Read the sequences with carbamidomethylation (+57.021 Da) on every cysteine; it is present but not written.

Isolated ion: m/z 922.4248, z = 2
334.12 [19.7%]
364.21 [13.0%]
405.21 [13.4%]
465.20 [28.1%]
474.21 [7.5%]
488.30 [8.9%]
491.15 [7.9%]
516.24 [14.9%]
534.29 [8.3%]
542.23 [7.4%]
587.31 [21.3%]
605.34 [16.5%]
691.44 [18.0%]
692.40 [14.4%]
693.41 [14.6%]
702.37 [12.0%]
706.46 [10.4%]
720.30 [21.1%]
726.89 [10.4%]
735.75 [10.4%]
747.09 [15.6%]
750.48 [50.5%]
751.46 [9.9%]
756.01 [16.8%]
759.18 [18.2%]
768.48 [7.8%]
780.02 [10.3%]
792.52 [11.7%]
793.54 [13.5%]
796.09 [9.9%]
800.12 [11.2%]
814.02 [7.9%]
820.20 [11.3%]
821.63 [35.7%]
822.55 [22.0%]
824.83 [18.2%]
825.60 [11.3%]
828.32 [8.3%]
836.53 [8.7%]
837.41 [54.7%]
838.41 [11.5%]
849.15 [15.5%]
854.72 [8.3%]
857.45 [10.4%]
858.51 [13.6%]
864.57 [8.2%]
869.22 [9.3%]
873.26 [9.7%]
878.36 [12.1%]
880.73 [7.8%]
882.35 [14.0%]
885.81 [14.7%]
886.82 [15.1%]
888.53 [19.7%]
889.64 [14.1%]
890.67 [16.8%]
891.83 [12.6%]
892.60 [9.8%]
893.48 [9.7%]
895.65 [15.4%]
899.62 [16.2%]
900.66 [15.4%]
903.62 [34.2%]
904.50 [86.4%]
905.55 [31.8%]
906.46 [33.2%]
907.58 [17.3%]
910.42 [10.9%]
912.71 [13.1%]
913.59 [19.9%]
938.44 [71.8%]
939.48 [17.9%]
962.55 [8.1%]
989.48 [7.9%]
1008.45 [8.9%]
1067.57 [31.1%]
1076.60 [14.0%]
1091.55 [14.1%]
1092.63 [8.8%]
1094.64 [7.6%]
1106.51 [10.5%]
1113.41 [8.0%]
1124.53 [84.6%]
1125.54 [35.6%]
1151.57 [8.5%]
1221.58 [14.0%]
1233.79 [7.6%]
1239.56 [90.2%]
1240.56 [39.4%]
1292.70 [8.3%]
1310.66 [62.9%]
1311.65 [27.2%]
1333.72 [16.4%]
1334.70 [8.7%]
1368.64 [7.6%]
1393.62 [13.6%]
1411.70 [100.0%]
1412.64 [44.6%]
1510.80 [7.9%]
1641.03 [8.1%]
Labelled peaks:
364.21,y3
465.20,y4
693.41,y6
750.48,y7
837.41,y8
938.44,y9
1067.57,y10
1124.53,y11
1239.56,y12
1310.66,y13
1411.70,y14
706.46,y14²⁺
1510.80,y15
756.01,y15²⁺
334.12,b3
534.29,b5
605.34,b6
720.30,b7
906.46,b9
1094.64,b11
1151.57,b12
1106.51,y11-H2O
1221.58,y12-H2O
1393.62,y14-H2O
516.24,b5-H2O
587.31,b6-H2O
702.37,b7-H2O
888.53,b9-H2O
989.48,b10-H2O
1076.60,b11-H2O
405.21,a4
913.59,p-H2O²⁺
751.46,y7 iso1
838.41,y8 iso1
889.64,b9-H2O iso1
907.58,b9 iso1
939.48,y9 iso1
1125.54,y11 iso1
1240.56,y12 iso1
1311.65,y13 iso1
1412.64,y14 iso1
Candidate: LGYVTADGETSGS[Formyl]ITCGK
Estimated confidence: 50%
Close rivals: LGYVTADGETSGSIT[Formyl]CGK, probability 35%
Protein's organism: Homo sapiens

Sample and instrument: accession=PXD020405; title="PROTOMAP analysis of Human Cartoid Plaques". The biological material was derived from Homo sapiens. Conditions of this sample: material: carotid atherosclerotic plaque tissue; clinical group: carotid atherosclerosis; method: SDS-PAGE in-gel tryptic digest, label-free LC-MS/MS; fraction: gel band 2. Enzyme: trypsin. The fragmentation method was CID. Fragment tolerance: 0.5 m/z.